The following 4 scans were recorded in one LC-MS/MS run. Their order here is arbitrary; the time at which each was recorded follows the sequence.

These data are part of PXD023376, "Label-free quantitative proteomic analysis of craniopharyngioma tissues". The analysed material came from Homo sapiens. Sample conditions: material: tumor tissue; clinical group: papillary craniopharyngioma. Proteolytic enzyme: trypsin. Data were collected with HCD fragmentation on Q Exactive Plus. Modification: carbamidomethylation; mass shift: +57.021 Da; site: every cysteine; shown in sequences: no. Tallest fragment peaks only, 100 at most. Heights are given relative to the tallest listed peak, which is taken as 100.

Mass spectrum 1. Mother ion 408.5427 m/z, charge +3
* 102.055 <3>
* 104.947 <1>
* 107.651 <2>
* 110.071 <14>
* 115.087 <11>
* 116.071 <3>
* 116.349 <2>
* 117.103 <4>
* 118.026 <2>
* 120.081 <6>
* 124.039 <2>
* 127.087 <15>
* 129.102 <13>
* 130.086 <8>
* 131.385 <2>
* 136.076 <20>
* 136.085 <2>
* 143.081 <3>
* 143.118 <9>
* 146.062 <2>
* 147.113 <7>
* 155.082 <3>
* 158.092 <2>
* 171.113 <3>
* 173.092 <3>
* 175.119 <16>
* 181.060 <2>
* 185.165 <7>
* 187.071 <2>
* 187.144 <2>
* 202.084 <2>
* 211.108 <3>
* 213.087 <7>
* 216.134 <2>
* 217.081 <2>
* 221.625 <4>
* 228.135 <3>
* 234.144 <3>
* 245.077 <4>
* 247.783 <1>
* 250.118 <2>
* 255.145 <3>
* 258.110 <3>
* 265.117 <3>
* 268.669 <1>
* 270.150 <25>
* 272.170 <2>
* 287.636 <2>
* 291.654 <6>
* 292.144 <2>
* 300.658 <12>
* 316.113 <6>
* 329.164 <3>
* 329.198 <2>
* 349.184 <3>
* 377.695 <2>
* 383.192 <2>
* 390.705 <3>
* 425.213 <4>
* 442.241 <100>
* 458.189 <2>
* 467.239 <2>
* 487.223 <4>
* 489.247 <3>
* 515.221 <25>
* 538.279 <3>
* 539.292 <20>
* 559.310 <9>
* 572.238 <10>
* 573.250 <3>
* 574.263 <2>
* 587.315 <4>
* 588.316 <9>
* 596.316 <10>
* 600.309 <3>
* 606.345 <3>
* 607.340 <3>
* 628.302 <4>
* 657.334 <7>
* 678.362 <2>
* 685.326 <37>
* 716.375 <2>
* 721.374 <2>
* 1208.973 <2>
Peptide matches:
  GDRGEIGPP[+15.9949]GPR [high]
Annotated peaks:
* 102.055 = immonium E
* 127.087 = internal GP-CO
* 143.118 = internal IG-CO
* 155.082 = internal GP
* 158.092 = y1-NH3
* 171.113 = internal IG
* 175.119 = y1
* 187.071 = internal GE
* 211.108 = internal PP[+15.9949]
* 221.625 = y4²⁺
* 255.145 = y2-NH3
* 258.110 = b5²⁺
* 270.150 = y5²⁺
* 272.170 = y2
* 329.198 = y3
* 425.213 = y4-NH3
* 442.241 = y4
* 487.223 = a5
* 515.221 = b5
* 539.292 = y5
* 596.316 = y6
* 600.309 = a6
* 628.302 = b6
* 657.334 = a7
* 685.326 = b7
Retention time: 20.9 min

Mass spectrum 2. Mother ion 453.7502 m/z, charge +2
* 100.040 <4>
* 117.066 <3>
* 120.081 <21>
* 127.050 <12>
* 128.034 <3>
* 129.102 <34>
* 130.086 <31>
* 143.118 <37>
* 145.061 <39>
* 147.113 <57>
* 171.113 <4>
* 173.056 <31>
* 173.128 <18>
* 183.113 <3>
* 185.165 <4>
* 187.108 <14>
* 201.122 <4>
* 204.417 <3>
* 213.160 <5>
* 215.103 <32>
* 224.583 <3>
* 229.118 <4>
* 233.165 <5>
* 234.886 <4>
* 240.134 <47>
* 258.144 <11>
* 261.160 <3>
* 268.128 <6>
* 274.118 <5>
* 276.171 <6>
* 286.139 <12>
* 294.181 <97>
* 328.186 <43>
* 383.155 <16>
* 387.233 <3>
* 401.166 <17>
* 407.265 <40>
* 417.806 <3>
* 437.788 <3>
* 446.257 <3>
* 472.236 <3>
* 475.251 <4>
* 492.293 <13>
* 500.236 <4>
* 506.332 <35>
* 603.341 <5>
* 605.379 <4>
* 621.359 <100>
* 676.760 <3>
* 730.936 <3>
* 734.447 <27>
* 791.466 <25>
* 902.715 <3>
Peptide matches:
  N[+0.9840]GLDVLFK [very high]
Annotated peaks:
* 120.081 = immonium F
* 129.102 = y1-H2O
* 130.086 = y1-NH3
* 143.118 = internal GL-CO
* 145.061 = a2
* 147.113 = y1
* 171.113 = internal GL
* 173.056 = b2
* 185.165 = internal VL-CO
* 187.108 = internal DV-CO
* 201.122 = internal LD-CO
* 213.160 = internal VL
* 215.103 = internal DV
* 229.118 = internal LD
* 233.165 = internal LF-CO
* 258.144 = a3
* 261.160 = internal LF
* 268.128 = b3-H2O
* 276.171 = y2-H2O
* 286.139 = b3
* 294.181 = y2
* 328.186 = internal LDV
* 383.155 = b4-H2O
* 387.233 = y7-H2O²⁺
* 401.166 = b4
* 407.265 = y3
* 472.236 = a5
* 475.251 = internal DVLF
* 500.236 = b5
* 506.332 = y4
* 621.359 = y5
* 734.447 = y6
* 791.466 = y7
Retention time: 151.7 min

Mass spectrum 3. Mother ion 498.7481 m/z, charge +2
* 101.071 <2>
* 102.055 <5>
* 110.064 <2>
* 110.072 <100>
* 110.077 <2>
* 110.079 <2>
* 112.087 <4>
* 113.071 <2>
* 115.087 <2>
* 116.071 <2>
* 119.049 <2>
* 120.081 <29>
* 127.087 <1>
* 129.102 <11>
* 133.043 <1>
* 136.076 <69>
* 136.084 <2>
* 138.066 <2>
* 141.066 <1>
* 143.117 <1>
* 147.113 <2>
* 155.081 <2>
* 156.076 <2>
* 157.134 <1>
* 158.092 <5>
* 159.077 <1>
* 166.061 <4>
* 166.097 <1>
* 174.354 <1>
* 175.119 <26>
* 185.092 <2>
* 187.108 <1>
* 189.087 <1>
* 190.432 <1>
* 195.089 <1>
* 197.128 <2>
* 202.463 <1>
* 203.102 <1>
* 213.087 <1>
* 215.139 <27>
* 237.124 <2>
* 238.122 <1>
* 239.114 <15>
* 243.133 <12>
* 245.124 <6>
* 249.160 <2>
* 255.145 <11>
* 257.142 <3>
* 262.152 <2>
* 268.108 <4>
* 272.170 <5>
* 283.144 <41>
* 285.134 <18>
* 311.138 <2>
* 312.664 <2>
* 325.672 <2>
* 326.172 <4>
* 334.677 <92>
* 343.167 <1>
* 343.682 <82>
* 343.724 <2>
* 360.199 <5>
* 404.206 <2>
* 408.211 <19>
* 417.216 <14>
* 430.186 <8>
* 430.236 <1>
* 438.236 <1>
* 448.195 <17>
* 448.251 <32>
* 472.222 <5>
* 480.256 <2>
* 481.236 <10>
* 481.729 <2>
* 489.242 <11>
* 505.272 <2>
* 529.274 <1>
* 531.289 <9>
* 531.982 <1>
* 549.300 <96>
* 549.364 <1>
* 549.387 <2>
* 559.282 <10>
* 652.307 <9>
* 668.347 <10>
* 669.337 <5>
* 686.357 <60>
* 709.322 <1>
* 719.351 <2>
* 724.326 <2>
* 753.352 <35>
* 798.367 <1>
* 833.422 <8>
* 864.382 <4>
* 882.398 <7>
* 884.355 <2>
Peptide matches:
  YFHTSVSR [very high]
Annotated peaks:
* 110.072 = immonium H
* 112.087 = immonium R-NH3
* 120.081 = immonium F
* 136.076 = immonium Y
* 158.092 = y1-NH3
* 175.119 = y1
* 187.108 = internal SV
* 189.087 = internal TS
* 239.114 = internal HT
* 245.124 = y2-NH3
* 257.142 = internal FH-CO
* 262.152 = y2
* 283.144 = a2
* 285.134 = internal FH
* 311.138 = b2
* 334.677 = y6-H2O²⁺
* 343.682 = y6²⁺
* 408.211 = y7-H2O²⁺
* 417.216 = y7²⁺
* 430.186 = b3-H2O
* 430.236 = y4-H2O
* 448.195 = b3
* 448.251 = y4
* 531.289 = y5-H2O
* 549.300 = y5
* 668.347 = y6-H2O
* 669.337 = y6-NH3
* 686.357 = y6
* 833.422 = y7
Retention time: 23.3 min

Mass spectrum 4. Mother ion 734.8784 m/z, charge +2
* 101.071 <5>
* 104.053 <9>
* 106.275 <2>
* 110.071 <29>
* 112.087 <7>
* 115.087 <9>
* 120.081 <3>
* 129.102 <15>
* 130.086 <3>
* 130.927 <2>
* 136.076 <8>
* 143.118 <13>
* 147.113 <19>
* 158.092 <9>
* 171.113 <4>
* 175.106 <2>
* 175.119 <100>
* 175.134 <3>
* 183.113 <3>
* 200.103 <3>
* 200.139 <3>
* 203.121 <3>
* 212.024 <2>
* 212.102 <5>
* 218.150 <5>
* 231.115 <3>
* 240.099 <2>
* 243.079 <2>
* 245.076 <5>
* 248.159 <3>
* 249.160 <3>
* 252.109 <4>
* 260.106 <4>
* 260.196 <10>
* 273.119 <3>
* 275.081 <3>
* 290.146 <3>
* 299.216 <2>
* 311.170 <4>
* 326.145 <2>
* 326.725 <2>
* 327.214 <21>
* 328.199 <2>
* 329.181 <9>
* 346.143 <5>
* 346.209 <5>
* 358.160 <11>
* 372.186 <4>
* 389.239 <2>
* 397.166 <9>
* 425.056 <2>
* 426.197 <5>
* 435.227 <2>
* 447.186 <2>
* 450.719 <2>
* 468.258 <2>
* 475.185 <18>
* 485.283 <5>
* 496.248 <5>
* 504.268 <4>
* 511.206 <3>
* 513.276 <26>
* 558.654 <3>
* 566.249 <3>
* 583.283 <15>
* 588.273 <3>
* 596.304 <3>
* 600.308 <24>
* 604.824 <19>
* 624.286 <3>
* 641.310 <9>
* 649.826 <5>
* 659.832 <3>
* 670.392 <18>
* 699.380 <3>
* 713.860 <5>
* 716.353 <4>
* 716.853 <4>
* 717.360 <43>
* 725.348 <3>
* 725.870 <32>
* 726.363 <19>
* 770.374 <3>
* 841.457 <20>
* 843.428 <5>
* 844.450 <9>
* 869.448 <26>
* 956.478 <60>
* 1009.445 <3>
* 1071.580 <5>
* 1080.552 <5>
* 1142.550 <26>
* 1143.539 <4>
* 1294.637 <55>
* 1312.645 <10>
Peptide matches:
  GLRGEP[+15.9949]GSVPNVDR [high]
Annotated peaks:
* 112.087 = immonium R-NH3
* 143.118 = a2
* 158.092 = y1-NH3
* 171.113 = b2
* 175.119 = y1
* 212.102 = internal PN
* 273.119 = y2-NH3
* 290.146 = y2
* 299.216 = a3
* 311.170 = internal VPN
* 327.214 = b3
* 372.186 = y3-NH3
* 426.197 = internal PNVD
* 435.227 = b9²⁺
* 485.283 = a5
* 496.248 = b5-NH3
* 513.276 = b5
* 583.283 = y5-NH3
* 600.308 = y5
* 641.310 = y12-NH3²⁺
* 649.826 = y12²⁺
* 699.380 = y6
* 725.870 = precursor-H2O²⁺
* 726.363 = precursor-NH3²⁺
* 770.374 = b8
* 841.457 = a9
* 843.428 = y8
* 869.448 = b9
* 956.478 = y9
* 1080.552 = b11
* 1142.550 = y11
* 1294.637 = b13
Retention time: 28.3 min